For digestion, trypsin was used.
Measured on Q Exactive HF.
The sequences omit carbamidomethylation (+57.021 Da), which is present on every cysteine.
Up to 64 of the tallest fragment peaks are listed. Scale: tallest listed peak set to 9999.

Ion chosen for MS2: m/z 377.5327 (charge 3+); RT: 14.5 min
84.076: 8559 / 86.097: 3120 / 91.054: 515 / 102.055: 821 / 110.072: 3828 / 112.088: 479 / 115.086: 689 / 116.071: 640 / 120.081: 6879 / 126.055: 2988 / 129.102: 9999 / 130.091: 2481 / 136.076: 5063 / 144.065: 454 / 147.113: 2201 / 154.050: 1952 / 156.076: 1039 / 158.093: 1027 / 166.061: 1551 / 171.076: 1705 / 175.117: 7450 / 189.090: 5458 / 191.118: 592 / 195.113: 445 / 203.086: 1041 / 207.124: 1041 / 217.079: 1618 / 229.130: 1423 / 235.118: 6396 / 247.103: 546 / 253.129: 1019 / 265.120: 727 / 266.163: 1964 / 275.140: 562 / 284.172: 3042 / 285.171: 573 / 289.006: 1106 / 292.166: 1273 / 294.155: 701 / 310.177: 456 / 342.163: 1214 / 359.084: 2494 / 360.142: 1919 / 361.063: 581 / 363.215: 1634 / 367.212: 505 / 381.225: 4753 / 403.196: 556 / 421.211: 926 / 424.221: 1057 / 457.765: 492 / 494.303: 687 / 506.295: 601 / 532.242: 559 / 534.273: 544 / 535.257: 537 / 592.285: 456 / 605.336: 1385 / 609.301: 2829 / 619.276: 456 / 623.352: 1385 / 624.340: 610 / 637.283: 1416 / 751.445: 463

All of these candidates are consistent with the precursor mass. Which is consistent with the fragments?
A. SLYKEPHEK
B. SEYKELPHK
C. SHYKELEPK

B, peptide SEYKELPHK. Compare the matched b and y ions: 1 for A, 10 for B and 1 for C.

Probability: 0.99
Fragment matches:
L/I immonium 86.097
E immonium 102.055
H immonium 110.072
y1-H2O 129.102
Y immonium 136.076
y1 147.113
a2 189.090
y3^2 191.118
b2 217.079
y2-H2O 266.163
y2 284.172
y3-H2O 363.215
y3 381.225
int(EYK-H2O) 403.196
int(EYK) 421.211
y7^2 457.765
y4 494.303
y5-H2O 605.336
b5-H2O 619.276
y5 623.352
b5 637.283
y6 751.445